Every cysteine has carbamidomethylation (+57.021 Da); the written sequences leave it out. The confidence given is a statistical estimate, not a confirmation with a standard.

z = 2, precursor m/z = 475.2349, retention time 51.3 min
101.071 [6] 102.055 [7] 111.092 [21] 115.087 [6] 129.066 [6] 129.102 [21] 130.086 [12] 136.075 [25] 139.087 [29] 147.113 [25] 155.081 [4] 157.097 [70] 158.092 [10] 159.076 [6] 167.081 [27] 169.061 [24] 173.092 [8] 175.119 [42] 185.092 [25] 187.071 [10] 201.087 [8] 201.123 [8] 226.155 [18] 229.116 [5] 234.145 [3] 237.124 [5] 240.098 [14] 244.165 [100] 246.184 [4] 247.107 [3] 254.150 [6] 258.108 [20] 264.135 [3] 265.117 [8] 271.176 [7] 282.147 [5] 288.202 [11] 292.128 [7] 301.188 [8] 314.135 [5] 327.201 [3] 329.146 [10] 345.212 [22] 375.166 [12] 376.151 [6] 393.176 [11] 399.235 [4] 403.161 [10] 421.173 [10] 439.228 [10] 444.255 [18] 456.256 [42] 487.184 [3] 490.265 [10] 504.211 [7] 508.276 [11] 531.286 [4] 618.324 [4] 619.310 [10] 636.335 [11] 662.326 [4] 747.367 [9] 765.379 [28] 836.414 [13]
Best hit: (+42.01)-AAEQYTPK (prob. 0.99)
Error: -0.0 ppm | Share of listed intensity explained: 65% | Bonds covered: 7 of 7 | Order not shown by the fragments: none
Ions assigned: 244.165 = y2, 157.097 = a2, 765.379 = y6, 167.081 = b2-H2O, 147.113 = y1, 136.075 = Imm-Y, 185.092 = b2, 345.212 = y3, 129.102 = y1-H2O, 258.108 = int(EQ), 226.155 = y2-H2O, 240.098 = int(EQ-H2O), 836.414 = y7, 130.086 = y1-NH3, 375.166 = int(QYT-H2O), 508.276 = y4, 393.176 = int(QYT), 636.335 = y5, 329.146 = int(AEQ), 619.310 = y5-NH3, 490.265 = y4-H2O, 421.173 = int(EQY), 403.161 = int(EQY-H2O), 747.367 = y6-H2O, 201.087 = int(AE), 265.117 = int(YT), 173.092 = int(AE-CO), 102.055 = Imm-E, 292.128 = int(QY), 101.071 = Imm-Q, 314.135 = b3, 237.124 = int(YT-CO), 618.324 = y5-H2O, 264.135 = int(QY-CO), 247.107 = int(YT-H2O), 327.201 = y3-H2O

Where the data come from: Source species: Homo sapiens. For digestion, trypsin was used. The fragments were produced by HCD.